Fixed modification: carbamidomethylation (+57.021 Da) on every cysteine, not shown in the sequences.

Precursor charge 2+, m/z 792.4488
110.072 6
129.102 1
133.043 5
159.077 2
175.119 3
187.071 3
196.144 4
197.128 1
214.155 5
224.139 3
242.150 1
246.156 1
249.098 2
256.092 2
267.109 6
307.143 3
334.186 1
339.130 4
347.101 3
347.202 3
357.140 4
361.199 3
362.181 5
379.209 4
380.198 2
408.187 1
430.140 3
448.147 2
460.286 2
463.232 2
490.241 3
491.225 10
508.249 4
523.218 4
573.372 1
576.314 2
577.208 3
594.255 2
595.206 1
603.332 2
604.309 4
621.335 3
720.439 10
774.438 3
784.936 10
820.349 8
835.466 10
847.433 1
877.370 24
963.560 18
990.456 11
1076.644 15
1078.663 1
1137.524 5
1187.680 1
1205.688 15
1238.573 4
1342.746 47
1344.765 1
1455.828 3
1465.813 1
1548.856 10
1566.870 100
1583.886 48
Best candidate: QIHEIKDFLITAR, 0.99
Mods: none
Elemental formula: C72H118N20O20
Calculated mass: 1582.8831 Da
Share of listed intensity explained: 49%
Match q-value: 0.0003
Protein: Large ribosomal subunit protein eL38 (NEMVEDRAFT_v1g226298, A7RKV4)
Taxon: Nematostella vectensis
Precursor neutral mass: 1582.883 Da
Labelled peaks: 175.119 is y1 | 246.156 is y2 | 347.202 is y3 | 460.286 is y4 | 573.372 is y5 | 720.439 is y6 | 835.466 is y7 | 963.560 is y8 | 1076.644 is y9 | 1205.688 is y10 | 1342.746 is y11 | 1455.828 is y12 | 242.150 is b2 | 379.209 is b3 | 508.249 is b4 | 621.335 is b5 | 1187.680 is y10-H2O | 224.139 is b2-H2O | 361.199 is b3-H2O | 362.181 is b3-NH3 | 490.241 is b4-H2O | 491.225 is b4-NH3 | 604.309 is b5-NH3 | 847.433 is b7-NH3 | 214.155 is a2 | 1583.886 is parent | 110.072 is immonium H

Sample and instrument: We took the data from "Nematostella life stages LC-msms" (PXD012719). Taxon: Nematostella vectensis. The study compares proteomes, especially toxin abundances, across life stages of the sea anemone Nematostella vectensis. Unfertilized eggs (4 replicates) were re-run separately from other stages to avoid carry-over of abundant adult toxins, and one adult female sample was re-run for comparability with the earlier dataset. For digestion, trypsin was used. Measurements were performed with Q Exactive as the instrument. Multiply charged fragments may be listed at their singly charged m/z, since the data were charge-deconvoluted.